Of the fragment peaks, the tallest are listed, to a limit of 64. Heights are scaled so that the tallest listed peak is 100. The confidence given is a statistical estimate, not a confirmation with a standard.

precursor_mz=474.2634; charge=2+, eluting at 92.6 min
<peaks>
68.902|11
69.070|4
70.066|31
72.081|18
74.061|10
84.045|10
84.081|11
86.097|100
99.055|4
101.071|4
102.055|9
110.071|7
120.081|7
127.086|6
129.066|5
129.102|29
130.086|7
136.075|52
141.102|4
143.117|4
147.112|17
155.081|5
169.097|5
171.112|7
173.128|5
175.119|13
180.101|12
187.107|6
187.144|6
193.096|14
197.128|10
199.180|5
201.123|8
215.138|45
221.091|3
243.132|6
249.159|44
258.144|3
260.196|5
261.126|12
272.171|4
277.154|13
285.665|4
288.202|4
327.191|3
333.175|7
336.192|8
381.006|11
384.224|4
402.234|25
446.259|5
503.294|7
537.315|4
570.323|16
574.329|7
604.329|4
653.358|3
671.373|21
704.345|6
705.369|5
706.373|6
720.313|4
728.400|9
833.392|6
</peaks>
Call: YITPAPSAK
Estimated confidence: very high, 99%
Next best: none
Chemical formula: C44H70N10O13; Precursor mass error: -0.1 ppm; Protein: Dihydropyrimidinase-related protein 1 (crmp1, A0A8M2B701); Location: 614-622; Species: Danio rerio; Observed mass: 946.512 Da; Order not fixed by the main ion series: Y1-I2, P4-A5, P6-A8
Interpreted peaks: 147.112 [y1]; 402.234 [y4]; 570.323 [y6]; 285.665 [y6++]; 671.373 [y7]; 336.192 [y7++]; 277.154 [b2]; 129.102 [y1-H2O]; 130.086 [y1-NH3]; 201.123 [y2-NH3]; 384.224 [y4-H2O]; 653.358 [y7-H2O]; 249.159 [a2]; 141.102 [internal PA-CO]; 169.097 [internal PA]; 187.144 [internal IT-CO]; 197.128 [internal IT-H2O]; 215.138 [internal IT]; 70.066 [P immonium]; 74.061 [T immonium]; 84.081 [K-NH3 immonium]; 86.097 [L/I immonium]; 136.075 [Y immonium]
Probable co-eluting peptide: IEEELGEK (2+), giving 243.132 [b2]; 333.175 [y3]; 446.259 [y4]; 704.345 [y6]; 833.392 [y7]

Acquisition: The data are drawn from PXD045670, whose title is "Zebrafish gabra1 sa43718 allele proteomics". Organism(s): Danio rerio. Sample conditions: material: whole brain homogenate. Protein cleavage by trypsin. MS instrument: Q Exactive.